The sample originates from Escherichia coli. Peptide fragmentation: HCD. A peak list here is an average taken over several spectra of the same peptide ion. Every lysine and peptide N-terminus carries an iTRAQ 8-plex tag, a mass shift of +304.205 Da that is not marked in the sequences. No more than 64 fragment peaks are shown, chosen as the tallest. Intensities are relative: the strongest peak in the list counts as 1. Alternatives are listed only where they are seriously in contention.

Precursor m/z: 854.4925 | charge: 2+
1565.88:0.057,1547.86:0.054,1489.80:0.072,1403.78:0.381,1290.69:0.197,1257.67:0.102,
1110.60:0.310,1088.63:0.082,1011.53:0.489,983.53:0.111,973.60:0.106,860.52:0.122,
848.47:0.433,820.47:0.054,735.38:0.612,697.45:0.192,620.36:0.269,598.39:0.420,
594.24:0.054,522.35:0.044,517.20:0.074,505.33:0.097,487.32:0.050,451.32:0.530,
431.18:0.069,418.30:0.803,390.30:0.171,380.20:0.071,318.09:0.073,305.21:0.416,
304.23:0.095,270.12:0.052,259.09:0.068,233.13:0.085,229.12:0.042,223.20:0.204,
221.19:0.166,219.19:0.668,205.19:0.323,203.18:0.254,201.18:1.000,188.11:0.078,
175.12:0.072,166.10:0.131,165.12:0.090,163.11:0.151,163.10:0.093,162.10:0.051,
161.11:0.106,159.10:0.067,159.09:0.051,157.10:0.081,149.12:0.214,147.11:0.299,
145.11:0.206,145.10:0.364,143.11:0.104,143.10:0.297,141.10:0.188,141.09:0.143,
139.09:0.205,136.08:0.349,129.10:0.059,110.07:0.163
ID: ISDDLYVFK
Estimated confidence: 99%
Modified residues: only the fixed ones | Formula: C66[13C]14H126N16[15N]2O22 | Theoretical neutral mass: 1706.9704 Da | Explained intensity: 46% | Bond coverage: 8 of 8 | Protein match: Protein YgiW (ygiW, P0ADU5) | Protein positions: 71-79
Annotation:
136.08 Y immonium
229.12 int DL
305.21 cleaved tag
318.09 int SDD
390.30 a1
418.30 b1
431.18 int SDDL
451.32 y1
505.33 b2
598.39 y2
620.36 b3
697.45 y3
735.38 b4
820.47 a5
848.47 b5
860.52 y4
973.60 y5
983.53 a6
1011.53 b6
1088.63 y6
1110.60 b7
1257.67 b8
1290.69 y8